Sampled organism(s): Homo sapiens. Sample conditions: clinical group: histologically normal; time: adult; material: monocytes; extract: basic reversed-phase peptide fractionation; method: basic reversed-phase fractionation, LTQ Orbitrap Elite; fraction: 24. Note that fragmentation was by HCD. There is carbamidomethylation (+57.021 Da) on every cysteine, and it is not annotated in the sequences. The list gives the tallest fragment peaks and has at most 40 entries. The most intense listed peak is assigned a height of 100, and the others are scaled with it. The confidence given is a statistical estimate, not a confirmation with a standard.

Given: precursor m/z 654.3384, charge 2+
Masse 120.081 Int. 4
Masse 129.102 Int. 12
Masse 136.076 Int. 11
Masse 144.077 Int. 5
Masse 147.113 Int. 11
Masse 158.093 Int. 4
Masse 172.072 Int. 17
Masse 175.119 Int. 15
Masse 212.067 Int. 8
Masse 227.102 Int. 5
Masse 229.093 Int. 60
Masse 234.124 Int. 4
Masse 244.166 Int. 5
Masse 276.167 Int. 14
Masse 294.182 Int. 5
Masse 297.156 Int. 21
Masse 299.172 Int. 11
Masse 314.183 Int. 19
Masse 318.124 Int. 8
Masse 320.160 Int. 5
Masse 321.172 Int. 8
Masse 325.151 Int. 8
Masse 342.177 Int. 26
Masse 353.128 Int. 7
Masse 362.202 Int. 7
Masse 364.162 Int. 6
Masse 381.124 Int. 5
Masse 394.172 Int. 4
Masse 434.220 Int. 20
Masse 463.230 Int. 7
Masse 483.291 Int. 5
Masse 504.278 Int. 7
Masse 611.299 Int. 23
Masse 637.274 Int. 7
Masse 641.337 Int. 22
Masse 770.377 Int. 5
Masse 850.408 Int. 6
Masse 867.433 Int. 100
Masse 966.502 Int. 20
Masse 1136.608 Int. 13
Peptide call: [Carbamyl]-QGLVPEHVETR (almost certain, 99%)
Formula: C55H90N18O19
Theoretical neutral mass: 1306.6630 Da
Backbone bonds with an ion: 9 of 10
Matched peaks: 867.433: y7 | 229.093: b2 | 342.177: b3 | 641.337: y5 | 434.220: y7 2+ | 966.502: y8 | 314.183: a3 | 172.072: b1 | 175.119: y1 | 276.167: y2 | 1136.608: y10 | 325.151: b3-NH3 | 321.172: y5 2+ | 212.067: b2-NH3 | 463.230: internal VPEH | 504.278: y4 | 364.162: internal PEH | 850.408: y7-NH3 | 144.077: a1 | 770.377: y6 | 227.102: internal PE | 158.093: y1-NH3